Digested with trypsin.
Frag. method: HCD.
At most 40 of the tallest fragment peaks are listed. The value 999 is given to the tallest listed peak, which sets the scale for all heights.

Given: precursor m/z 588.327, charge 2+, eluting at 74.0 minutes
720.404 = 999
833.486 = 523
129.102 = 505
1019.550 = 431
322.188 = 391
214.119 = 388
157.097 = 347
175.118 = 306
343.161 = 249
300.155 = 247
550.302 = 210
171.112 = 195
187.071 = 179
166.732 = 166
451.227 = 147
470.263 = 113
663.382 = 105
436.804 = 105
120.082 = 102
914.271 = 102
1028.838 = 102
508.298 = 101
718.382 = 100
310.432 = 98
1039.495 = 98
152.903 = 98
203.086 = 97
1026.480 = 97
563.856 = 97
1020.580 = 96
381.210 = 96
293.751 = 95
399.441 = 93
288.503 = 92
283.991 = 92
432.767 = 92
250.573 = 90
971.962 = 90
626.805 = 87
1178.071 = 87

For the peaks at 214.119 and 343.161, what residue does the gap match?
Gap 129.042: glutamate (E), residue mass 129.043.

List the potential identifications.
[Carbamyl]-LGELGLVEFR [99%]

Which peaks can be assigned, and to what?
720.404 y6, 833.486 y7, 129.102 a1, 1019.550 y9, 322.188 y2, 214.119 b2, 157.097 b1, 175.118 y1, 343.161 b3, 300.155 int GEL, 550.302 y4, 171.112 int LG, 187.071 int GE, 451.227 y3, 663.382 y5, 120.082 F immonium

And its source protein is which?
V-type proton ATPase 116 kDa subunit a 3 (TCIRG1, Q13488), residues 29 to 38.

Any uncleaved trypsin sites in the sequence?
It has none.

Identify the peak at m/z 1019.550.
Ion y9 is the peak at m/z 1019.550: the last 9 residues (GELGLVEFR), charge 1+.